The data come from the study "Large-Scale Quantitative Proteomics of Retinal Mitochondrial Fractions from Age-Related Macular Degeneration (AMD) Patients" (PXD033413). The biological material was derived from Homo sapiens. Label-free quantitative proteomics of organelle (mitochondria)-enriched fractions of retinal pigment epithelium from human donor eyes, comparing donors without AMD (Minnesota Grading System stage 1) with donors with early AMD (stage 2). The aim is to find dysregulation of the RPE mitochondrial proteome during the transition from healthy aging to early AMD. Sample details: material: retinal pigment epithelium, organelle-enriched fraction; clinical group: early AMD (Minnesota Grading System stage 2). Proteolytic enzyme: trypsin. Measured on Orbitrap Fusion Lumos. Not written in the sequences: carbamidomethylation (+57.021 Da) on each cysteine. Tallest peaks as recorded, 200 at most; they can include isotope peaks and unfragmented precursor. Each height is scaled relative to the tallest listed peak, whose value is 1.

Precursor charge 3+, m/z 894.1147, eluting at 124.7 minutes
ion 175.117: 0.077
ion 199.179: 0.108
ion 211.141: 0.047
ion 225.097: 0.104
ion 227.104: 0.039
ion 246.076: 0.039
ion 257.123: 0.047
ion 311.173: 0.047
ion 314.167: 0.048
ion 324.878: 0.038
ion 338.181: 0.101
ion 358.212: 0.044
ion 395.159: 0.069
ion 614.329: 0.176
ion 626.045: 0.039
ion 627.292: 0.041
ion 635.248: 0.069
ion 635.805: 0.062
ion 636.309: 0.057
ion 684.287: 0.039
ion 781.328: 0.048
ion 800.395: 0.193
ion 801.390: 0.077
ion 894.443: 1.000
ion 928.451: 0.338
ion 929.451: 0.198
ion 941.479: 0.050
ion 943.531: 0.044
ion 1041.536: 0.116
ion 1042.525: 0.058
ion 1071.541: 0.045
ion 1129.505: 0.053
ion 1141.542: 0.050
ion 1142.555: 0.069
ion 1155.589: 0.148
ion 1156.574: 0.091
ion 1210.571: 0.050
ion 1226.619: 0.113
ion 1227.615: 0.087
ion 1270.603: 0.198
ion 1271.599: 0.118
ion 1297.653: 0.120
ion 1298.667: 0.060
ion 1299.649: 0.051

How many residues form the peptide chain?
Its length is 23 residues.

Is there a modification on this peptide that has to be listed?
No, none to report.

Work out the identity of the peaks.
175.117 -> y1+ +R, 338.181 -> y2+ +Y, 614.329 -> y4+ +YL, 800.395 -> y6+ +AD, 928.451 -> y7+ +Q, 1041.536 -> y8+ +I, 1155.589 -> y9+ +N, 1226.619 -> y10+ +A, 1297.653 -> y11+ +A, 941.479 -> b8+, 1141.542 -> b10+ +EA, 1270.603 -> b11+ +E, 635.805 -> b11++, 627.292 -> b11-NH3++, 199.179 -> a2+, 257.123 -> int(AAN), 636.309 -> b11++ iso1, 929.451 -> y7+ iso1, 1227.615 -> y10+ iso1, 1271.599 -> b11+ iso1, 1298.667 -> y11+ iso1

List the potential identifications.
LLNNGDKWEAEIAANIQADYLYR - confident, 99%